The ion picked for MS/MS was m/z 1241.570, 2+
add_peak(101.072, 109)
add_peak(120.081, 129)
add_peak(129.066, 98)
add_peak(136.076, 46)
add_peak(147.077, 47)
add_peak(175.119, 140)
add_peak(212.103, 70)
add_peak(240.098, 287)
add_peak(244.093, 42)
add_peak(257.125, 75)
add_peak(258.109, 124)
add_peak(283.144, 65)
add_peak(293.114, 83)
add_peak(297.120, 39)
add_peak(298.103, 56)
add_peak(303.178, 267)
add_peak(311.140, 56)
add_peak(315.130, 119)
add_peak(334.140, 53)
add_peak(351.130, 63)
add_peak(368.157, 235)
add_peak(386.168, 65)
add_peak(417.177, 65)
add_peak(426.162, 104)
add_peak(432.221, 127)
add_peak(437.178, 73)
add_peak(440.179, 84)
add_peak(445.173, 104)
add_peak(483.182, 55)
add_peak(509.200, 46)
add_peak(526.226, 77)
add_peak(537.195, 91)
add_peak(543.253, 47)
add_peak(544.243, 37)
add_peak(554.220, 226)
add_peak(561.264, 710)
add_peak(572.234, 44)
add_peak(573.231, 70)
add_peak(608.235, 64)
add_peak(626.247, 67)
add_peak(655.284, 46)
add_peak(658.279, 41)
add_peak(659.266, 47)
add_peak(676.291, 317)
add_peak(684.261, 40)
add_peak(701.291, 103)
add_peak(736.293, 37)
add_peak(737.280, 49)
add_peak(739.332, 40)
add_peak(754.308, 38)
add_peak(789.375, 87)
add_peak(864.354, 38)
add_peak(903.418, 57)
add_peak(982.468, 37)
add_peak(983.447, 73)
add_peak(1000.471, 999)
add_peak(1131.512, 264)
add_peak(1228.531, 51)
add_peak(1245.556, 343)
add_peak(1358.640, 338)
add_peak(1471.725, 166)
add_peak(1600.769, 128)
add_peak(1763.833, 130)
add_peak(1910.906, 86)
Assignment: EQQN(deam)AFYEILNMPNLN(deam)EEQR
Estimated probability: 0.98
Alternative assignments: none close
Chemical formula: C106H160N28O39S
Calculated monoisotopic mass: 2481.1118 Da
Intensity explained: 83%
Source protein: Immunoglobulin G-binding protein A (spa, P38507)
Position in protein: 161-180
Peak assignments: 175.12 [y1], 303.18 [y2], 432.22 [y3], 561.26 [y4], 676.29 [y5], 789.38 [y6], 903.42 [y7], 1000.47 [y8], 1131.51 [y9], 1245.56 [y10], 1358.64 [y11], 1471.73 [y12], 1600.77 [y13], 1763.83 [y14], 1910.91 [y15], 258.11 [b2], 386.17 [b3], 572.23 [b5], 543.25 [y4-H2O], 544.24 [y4-NH3], 658.28 [y5-H2O], 659.27 [y5-NH3], 982.47 [y8-H2O], 983.45 [y8-NH3], 1228.53 [y10-NH3], 240.10 [b2-H2O], 368.16 [b3-H2O], 483.18 [b4-H2O], 554.22 [b5-H2O], 701.29 [b6-H2O], 864.35 [b7-H2O], 212.10 [internal PN], 244.09 [internal QN(deam)], 257.13 [internal QQ], 283.14 [internal FY-CO], 293.11 [internal YE], 311.14 [internal FY], 315.13 [internal QN(deam)A], 334.14 [internal N(deam)AF], 440.18 [internal FYE], 101.07 [imm. Q], 120.08 [imm. F], 136.08 [imm. Y]

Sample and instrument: The sample was sourced from Homo sapiens. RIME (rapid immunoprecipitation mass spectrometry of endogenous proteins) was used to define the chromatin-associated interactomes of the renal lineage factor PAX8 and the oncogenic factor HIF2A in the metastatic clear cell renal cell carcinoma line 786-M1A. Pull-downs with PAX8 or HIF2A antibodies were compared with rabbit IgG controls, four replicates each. Cleaved with trypsin. The mass spectrometer used was Q Exactive, with HCD as the fragmentation method.